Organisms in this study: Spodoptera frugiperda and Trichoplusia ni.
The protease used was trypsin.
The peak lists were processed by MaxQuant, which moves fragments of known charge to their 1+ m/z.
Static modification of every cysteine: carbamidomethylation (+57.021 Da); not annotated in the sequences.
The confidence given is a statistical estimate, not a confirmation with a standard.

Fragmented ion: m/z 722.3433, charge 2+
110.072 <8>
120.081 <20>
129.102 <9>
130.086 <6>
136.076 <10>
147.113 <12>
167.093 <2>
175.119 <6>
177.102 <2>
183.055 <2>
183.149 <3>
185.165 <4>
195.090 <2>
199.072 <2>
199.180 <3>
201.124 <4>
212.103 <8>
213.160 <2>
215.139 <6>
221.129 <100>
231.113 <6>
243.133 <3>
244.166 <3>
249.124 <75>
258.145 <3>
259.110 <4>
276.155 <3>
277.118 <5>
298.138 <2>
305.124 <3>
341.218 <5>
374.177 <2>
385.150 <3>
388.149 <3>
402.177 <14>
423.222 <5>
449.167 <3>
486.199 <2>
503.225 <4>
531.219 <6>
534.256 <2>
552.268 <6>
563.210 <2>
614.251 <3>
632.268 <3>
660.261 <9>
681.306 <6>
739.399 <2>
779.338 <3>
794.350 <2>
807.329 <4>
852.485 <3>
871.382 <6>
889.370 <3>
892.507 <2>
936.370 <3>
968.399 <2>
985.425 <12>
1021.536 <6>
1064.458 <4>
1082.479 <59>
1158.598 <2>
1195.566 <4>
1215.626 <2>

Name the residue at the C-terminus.
K = lysine.

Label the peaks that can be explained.
mz,ion
120.081,imm(F)
129.102,y1-H2O+
130.086,y1-NH3+
147.113,y1+
212.103,internal PN
221.129,a2+
231.113,b2-H2O+
249.124,b2+
258.145,y2-H2O+
259.110,internal EF-H2O
276.155,y2+
277.118,internal EF
305.124,internal NW[+3.9949]
402.177,internal PNW[+3.9949]
423.222,y3+
449.167,internal W[+3.9949]EE
531.219,internal PNW[+3.9949]E
534.256,y4-H2O+
552.268,y4+
563.210,internal NW[+3.9949]EE
660.261,internal PNW[+3.9949]EE
681.306,y5+
807.329,internal PNW[+3.9949]EEF
871.382,y6+
968.399,y7-NH3+
985.425,y7+
1064.458,y8-H2O+
1082.479,y8+
1195.566,y9+

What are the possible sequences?
TFIPNW[+3.9949]EEFEK
Assignment confidence: fairly confident, 90%
Alternative assignments: nothing close

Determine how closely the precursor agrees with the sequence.
Since the calculated m/z is 722.3432, the error works out to +0.2 ppm.

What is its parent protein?
Signal recognition particle 9 kDa protein (LOC118263816, A0A2H1W724, Spodoptera frugiperda), residues 2 to 12 (not unique: other genes encoding it, 1).

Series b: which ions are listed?
b2.